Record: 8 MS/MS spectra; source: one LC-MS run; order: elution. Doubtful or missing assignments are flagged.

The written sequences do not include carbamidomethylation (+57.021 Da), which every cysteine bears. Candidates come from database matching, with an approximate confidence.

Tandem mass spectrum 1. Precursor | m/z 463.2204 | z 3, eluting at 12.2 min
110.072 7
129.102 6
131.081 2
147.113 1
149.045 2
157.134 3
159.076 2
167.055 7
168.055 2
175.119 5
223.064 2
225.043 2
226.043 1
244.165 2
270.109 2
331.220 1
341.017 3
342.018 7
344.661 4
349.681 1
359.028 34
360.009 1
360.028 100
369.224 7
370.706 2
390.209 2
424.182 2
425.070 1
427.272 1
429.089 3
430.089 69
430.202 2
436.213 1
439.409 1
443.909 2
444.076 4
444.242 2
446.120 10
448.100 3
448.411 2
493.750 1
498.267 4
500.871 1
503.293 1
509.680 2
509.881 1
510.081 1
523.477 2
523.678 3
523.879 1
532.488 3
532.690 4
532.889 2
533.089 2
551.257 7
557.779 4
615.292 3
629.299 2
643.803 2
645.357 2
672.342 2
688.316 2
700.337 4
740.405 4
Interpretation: RTGN[+0.9840]GAAAHGGFDR (0.60); alternatively anything else (0.40)
Fragment assignments:
ion	m/z
Imm-H	110.072
y1	175.119
y6(2+)	344.661
b4	430.202
y5	551.257
b7	629.299
a8	672.342
y6	688.316
b8	700.337

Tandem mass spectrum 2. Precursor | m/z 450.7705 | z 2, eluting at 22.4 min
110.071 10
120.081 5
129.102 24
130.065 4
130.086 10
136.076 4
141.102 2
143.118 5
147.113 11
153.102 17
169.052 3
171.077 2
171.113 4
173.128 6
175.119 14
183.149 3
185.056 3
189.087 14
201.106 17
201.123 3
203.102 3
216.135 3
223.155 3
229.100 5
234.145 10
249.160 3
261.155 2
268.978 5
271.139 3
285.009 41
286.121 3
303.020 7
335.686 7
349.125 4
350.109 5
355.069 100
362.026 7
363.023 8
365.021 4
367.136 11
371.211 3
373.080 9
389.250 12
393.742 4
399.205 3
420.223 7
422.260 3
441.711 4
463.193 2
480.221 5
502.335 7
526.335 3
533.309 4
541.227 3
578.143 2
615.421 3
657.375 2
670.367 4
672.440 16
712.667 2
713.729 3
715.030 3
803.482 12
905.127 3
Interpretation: PMGLIK[+114.0429]K (0.99)
Mass error: +0.2 ppm | Matched intensity: 25% | Backbone bonds with an ion: 6 of 6
Fragment assignments:
ion	m/z
y1-H2O	129.102
y1-NH3	130.086
y1	147.113
a2	201.106
b2	229.100
b3	286.121
a4	371.211
y2	389.250
b4	399.205
y3	502.335
y4	615.421
y5	672.440
y6	803.482

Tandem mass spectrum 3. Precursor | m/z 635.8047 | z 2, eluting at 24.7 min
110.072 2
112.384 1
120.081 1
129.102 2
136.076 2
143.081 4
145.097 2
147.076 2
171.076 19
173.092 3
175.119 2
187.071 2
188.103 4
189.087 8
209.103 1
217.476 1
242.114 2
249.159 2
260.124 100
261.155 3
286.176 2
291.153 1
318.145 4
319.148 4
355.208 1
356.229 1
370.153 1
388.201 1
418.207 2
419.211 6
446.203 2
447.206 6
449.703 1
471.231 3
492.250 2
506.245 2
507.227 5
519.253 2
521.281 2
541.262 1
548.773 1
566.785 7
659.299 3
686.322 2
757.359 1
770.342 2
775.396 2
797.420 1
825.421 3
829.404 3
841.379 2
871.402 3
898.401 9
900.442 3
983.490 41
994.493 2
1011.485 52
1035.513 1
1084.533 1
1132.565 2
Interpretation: MTHAGIPEEER selected as M+1 (0.30); alternatively anything else (0.70)
Fragment assignments:
ion	m/z
Imm-H	110.072
y1	175.119
b3	370.153
y9(2+)	519.253
y5	659.299
y7	829.404
y8	900.442

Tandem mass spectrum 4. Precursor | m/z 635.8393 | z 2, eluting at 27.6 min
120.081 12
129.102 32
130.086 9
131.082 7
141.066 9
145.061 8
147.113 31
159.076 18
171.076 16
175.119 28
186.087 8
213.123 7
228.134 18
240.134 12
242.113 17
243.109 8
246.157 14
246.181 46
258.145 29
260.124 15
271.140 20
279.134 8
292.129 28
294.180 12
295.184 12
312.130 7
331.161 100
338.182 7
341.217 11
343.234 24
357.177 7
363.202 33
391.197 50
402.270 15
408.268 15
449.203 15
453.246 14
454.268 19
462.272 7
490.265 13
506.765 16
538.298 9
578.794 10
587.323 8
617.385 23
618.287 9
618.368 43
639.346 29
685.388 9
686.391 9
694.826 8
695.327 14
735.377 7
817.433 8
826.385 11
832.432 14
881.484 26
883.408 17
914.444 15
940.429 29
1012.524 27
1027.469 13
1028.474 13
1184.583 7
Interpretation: SAVMK[+114.0429]TTVYR selected as M+1 (0.99)
Matched intensity: 19% | Backbone bonds with an ion: 7 of 9
Fragment assignments:
ion	m/z
a2	131.082
b2-H2O	141.066
b2	159.076
y1	175.119
b3-H2O	240.134
b3	258.145
y2	338.182
y7(2+)	506.765
y4	538.298
y5	639.346
y6	881.484
y7	1012.524

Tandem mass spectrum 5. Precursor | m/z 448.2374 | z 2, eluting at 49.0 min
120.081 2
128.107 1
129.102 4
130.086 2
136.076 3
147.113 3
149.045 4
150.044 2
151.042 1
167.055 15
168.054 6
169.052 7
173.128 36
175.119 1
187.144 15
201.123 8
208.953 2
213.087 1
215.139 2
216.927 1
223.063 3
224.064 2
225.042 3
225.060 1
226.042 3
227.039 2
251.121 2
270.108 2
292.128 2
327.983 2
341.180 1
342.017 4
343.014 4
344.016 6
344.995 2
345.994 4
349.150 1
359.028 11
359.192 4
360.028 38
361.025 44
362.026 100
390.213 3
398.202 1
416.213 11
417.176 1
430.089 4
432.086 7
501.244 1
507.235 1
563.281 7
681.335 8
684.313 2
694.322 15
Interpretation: no peptide assigned

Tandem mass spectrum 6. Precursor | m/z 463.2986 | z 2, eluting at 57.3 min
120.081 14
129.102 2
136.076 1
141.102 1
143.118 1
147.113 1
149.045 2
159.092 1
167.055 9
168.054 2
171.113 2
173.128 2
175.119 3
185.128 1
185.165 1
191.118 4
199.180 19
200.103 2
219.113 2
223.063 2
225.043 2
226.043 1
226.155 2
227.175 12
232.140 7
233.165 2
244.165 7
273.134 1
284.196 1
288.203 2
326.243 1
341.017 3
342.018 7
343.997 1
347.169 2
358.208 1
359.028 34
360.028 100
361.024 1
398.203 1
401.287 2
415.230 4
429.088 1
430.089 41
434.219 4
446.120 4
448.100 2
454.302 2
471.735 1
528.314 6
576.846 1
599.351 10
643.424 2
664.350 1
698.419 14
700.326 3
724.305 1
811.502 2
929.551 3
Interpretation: LLVALGNPK selected as M+1 (0.99)
Matched intensity: 23% | Backbone bonds with an ion: 8 of 8
Fragment assignments:
ion	m/z
y1-H2O	129.102
y1	147.113
a2	199.180
y2-H2O	226.155
b2	227.175
y2	244.165
internal-LVA	284.196
b3	326.243
y3	358.208
y4-NH3	398.203
y4	415.230
y5	528.314
y6	599.351
y7	698.419
y8	811.502

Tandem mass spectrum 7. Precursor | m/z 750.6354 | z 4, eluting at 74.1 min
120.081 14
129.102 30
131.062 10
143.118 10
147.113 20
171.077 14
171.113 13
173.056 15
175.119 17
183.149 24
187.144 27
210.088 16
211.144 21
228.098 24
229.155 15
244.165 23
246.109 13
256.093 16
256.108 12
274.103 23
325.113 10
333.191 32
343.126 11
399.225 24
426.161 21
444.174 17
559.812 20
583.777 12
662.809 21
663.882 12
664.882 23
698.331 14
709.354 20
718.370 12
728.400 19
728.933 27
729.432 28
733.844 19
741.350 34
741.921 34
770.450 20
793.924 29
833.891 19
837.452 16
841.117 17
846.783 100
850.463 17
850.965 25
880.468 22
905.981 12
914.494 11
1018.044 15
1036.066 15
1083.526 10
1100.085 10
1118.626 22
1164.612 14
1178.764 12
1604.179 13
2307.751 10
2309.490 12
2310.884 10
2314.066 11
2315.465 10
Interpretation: DGTSTPLEEK[+114.0429]QLMEGKEK[+114.0429]PQIVWK (0.50); alternatively DGTSTPLEEK[+114.0429]QLMEGK[+114.0429]EKPQIVWK (0.40)
The doubt is over which residue is modified.
Fragment assignments under the best match:
ion	m/z
y1-H2O	129.102
y1	147.113
b2	173.056
a3	246.109
b3-H2O	256.093
b3	274.103
y2	333.191
b4-H2O	343.126
internal-STPL	399.225
b5-H2O	444.174
y10(2+)	663.882
y11(2+)	728.400
y6	770.450
y12(2+)	793.924
y19(3+)	846.783
y13(2+)	850.463
y13(2+) isotope	850.965
y20(3+)	880.468
y14-NH3(2+)	905.981
y14(2+)	914.494
y16(2+)	1100.085
y17(2+)	1164.612

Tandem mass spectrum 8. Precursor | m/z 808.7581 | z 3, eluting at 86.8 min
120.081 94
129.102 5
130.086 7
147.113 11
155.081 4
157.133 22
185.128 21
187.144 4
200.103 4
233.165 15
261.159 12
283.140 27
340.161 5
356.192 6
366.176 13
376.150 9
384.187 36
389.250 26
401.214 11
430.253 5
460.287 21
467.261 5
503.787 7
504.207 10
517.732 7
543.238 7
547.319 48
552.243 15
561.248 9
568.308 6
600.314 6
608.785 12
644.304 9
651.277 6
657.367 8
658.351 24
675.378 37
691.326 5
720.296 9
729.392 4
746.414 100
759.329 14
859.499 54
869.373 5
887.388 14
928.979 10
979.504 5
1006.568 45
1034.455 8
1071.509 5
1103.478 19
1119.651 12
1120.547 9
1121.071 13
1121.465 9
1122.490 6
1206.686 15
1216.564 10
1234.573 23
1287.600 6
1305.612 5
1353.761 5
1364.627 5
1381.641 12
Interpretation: IAPGQTPYDQFSLFLAQSAK[+114.0429]K (0.99)
Mass error: +1.6 ppm | Matched intensity: 76% | Backbone bonds with an ion: 14 of 20 | Cleavage: one end was not made by the enzyme
Fragment assignments:
ion	m/z
Imm-F	120.081
y1-H2O	129.102
y1-NH3	130.086
y1	147.113
internal-PG	155.081
a2	157.133
b2	185.128
internal-AQ	200.103
internal-LF-CO	233.165
internal-LF	261.159
internal-PGQ	283.140
internal-PYD	376.150
internal-PGQT	384.187
y2	389.250
internal-SAK[+114.0429]	401.214
y7(2+)	430.253
y3	460.287
b5	467.261
y8(2+)	503.787
internal-PYDQ	504.207
y4	547.319
b6	568.308
internal-PGQTPY	644.304
internal-PYDQF	651.277
y5-H2O	657.367
y5-NH3	658.351
y5	675.378
y6-NH3	729.392
y6	746.414
y7	859.499
y15(2+)	928.979
y16(2+)	979.504
y8	1006.568
b10	1071.509
y9	1119.651
y10	1206.686
b12-H2O	1287.600
b12	1305.612
y11	1353.761

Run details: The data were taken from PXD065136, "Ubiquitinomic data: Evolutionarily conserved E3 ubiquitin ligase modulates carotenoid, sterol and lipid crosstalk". Taxonomy: Phaffia rhodozyma. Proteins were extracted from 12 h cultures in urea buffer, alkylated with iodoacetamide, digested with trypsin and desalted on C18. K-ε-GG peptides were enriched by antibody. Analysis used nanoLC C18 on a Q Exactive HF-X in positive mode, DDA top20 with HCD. Experimental condition: strain: CBS 6938; material: cells; time: 12 h culture; extract: K-ε-GG ubiquitin remnant peptide enrichment. enzyme=trypsin. Measured on Q Exactive HF-X (HCD).